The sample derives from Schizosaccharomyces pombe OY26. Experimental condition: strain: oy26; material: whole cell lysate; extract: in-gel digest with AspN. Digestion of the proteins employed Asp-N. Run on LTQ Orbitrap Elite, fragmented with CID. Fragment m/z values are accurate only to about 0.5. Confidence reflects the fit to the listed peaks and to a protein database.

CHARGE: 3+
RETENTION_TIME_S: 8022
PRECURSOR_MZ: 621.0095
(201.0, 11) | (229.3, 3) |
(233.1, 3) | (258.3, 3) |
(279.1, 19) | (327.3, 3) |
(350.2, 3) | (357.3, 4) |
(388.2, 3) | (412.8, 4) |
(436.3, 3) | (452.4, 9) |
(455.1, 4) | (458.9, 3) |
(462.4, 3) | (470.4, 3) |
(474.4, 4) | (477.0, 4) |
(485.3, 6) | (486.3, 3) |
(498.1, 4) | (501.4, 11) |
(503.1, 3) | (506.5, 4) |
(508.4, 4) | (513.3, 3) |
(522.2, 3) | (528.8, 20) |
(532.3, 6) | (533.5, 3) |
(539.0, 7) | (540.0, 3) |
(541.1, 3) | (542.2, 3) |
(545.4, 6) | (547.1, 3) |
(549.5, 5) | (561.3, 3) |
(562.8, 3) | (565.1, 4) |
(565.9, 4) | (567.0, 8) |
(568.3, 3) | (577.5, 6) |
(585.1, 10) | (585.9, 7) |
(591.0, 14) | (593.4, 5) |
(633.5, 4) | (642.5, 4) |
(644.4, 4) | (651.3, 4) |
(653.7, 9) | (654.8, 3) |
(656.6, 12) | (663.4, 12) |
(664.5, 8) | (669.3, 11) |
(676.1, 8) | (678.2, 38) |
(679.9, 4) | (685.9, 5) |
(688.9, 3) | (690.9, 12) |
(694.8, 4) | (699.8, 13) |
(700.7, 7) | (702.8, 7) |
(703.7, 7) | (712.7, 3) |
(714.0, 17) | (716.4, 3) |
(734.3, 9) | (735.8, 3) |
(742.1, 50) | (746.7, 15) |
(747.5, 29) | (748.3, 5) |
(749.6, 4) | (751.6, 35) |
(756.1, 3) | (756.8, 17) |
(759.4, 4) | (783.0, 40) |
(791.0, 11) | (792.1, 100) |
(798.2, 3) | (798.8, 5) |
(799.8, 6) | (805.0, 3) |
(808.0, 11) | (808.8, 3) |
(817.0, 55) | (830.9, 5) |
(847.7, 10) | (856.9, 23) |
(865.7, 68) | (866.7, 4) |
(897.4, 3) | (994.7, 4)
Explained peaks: 792.1: b15 2+ | 865.7: b16 2+ | 817.0: y15 2+ | 783.0: b15-H2O 2+ | 747.5: b14-H2O 2+ | 856.9: b16-NH3 2+ or b16-H2O 2+ | 279.1: y2 | 756.8: b14 2+ | 699.8: b13 2+ | 663.4: y6 | 690.9: b13-H2O 2+ | 656.6: b12 2+ | 201.0: a2 | 808.0: y15-H2O 2+ | 585.1: b5 | 734.3: y7 | 897.4: b8 | 350.2: y3
Matches: {"DIPC[Carbamidomethyl]VKLAETALSLAFL": "75%", "PC[Carbamidomethyl]VKLAETALSLAFLDI": "25%"}